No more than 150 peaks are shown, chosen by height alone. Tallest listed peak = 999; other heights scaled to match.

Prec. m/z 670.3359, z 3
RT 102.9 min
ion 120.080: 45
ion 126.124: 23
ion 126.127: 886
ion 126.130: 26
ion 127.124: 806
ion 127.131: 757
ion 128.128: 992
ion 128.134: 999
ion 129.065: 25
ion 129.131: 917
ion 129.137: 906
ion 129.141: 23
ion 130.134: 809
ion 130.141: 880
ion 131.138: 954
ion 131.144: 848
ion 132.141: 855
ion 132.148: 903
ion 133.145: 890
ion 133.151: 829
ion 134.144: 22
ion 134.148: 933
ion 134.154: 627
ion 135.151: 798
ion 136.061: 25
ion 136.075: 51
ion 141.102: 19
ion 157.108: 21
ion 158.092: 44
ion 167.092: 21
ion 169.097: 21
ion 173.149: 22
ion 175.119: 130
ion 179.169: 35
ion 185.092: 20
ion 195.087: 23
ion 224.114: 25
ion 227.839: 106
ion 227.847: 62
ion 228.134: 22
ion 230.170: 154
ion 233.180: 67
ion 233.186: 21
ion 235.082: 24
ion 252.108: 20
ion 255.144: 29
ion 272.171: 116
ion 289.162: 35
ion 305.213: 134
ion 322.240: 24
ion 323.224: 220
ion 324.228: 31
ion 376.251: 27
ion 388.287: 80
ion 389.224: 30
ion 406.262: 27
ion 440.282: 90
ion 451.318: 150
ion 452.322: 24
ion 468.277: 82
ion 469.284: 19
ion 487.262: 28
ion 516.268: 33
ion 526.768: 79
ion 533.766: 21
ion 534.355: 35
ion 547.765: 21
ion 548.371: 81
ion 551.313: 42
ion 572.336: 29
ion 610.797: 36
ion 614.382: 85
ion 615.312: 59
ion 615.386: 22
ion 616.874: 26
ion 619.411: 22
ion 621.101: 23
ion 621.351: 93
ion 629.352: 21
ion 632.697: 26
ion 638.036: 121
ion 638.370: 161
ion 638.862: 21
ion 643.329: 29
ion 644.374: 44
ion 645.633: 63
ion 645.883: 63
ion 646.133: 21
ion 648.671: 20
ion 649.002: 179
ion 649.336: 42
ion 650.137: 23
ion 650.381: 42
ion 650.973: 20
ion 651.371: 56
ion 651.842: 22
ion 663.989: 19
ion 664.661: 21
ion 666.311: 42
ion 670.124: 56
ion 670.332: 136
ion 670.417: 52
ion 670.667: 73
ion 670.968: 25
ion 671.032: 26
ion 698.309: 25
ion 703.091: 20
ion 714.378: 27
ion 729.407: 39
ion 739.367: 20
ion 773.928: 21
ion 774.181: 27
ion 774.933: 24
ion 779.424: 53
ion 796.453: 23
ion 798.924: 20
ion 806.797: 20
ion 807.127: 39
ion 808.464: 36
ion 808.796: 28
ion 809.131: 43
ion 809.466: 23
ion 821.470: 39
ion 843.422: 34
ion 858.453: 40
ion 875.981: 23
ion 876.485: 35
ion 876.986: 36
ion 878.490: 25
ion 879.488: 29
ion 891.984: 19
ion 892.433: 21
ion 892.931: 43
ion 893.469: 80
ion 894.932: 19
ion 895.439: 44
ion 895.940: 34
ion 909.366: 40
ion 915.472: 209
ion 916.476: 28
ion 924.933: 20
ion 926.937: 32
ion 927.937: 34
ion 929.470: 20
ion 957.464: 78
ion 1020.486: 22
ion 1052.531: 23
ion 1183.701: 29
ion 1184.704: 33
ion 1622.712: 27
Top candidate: (tmtpro)-YM(ox)VENHGEDYK(tmtpro) [high, 99%]
PTMs: a TMTpro tag on the N-terminus, oxidation on M2 and a TMTpro tag on K11; Elemental formula: C76[13C]14H135N17[15N]4O28S; Calculated monoisotopic mass: 2007.9857 Da; Protein: Nucleolar protein 16 (NOP16, Q9Y3C1); Position in protein: 121-131; Observed mass: 2007.986 Da; Order not fixed by the main ion series: none
Fragment assignments:
451.32 → y1
614.38 → y2
729.41 → y3
858.45 → y4
915.47 → y5
1052.53 → y6
526.77 → y6++
468.28 → b1
615.31 → b2
714.38 → b3
843.42 → b4
957.46 → b5
547.77 → b6++
698.31 → b9++
551.31 → b2-CH4SO
650.38 → b3-CH4SO
779.42 → b4-CH4SO
893.47 → b5-CH4SO
440.28 → a1
929.47 → a5
649.00 → prec-CH4SO+++
664.66 → prec-NH3+++
670.33 → prec+++
136.08 → immonium Y
305.21 → intact tag
126.12 → reporter ion
126.13 → reporter ion
126.13 → reporter ion
127.12 → reporter ion
127.13 → reporter ion
128.13 → reporter ion
128.13 → reporter ion
129.13 → reporter ion
129.14 → reporter ion
129.14 → reporter ion
130.13 → reporter ion
130.14 → reporter ion
131.14 → reporter ion
131.14 → reporter ion
132.14 → reporter ion
132.15 → reporter ion
133.15 → reporter ion
133.15 → reporter ion
134.14 → reporter ion
134.15 → reporter ion
134.15 → reporter ion
135.15 → reporter ion
452.32 → y1 isotope
469.28 → b1 isotope
615.39 → y2 isotope
649.34 → prec-CH4SO+++ isotope
670.67 → prec+++ isotope
916.48 → y5 isotope

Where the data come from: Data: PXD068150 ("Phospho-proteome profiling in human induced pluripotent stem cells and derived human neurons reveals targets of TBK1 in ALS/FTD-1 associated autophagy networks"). The sample analysed here came from Homo sapiens. Experimental condition: method: TMTpro 18-plex, Orbitrap HCD MS2. Proteolytic enzyme: trypsin. Fragmentation method: HCD.